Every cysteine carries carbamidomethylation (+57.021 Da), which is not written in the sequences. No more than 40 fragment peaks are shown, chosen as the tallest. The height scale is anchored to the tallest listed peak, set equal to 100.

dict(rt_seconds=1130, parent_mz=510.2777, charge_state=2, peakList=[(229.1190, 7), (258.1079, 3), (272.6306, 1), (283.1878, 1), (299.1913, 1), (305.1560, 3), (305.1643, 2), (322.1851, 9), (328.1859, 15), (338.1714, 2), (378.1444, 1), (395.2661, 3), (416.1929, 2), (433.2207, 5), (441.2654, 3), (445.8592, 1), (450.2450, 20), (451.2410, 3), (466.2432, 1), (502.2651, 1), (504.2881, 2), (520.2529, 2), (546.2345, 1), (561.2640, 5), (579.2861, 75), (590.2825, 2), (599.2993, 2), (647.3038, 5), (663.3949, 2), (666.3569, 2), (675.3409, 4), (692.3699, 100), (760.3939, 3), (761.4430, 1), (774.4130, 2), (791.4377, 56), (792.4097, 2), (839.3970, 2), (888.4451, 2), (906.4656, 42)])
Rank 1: LDVLEQFR (confident)
Mods: none
Error: -3.8 ppm
Matched intensity: 87%
Backbone bonds with an ion: 6 of 7
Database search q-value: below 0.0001
Taxon: Akkermansia muciniphila
Observed mass: 1018.541 Da
Order not fixed by the main ion series: F7-R8
Peak assignments:
m/z 229.1190: b2
m/z 258.1079: internal EQ
m/z 322.1851: y2
m/z 328.1859: b3
m/z 338.1714: y5-NH3 2+
m/z 433.2207: y3-NH3
m/z 441.2654: b4
m/z 450.2450: y3
m/z 579.2861: y4
m/z 675.3409: y5-NH3
m/z 692.3699: y5
m/z 774.4130: y6-NH3
m/z 791.4377: y6
m/z 888.4451: y7-H2O
m/z 906.4656: y7

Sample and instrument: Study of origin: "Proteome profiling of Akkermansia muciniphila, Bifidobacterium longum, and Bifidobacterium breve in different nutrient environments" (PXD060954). Origin (species): Akkermansia muciniphila ATCC BAA-835. Sample conditions: strain: ATCC BAA-835; treatment: monoculture; medium: BHI base medium; material: cell pellet; time: 24 h. Protease for the digest: trypsin. The instrument in this experiment was timsTOF Pro.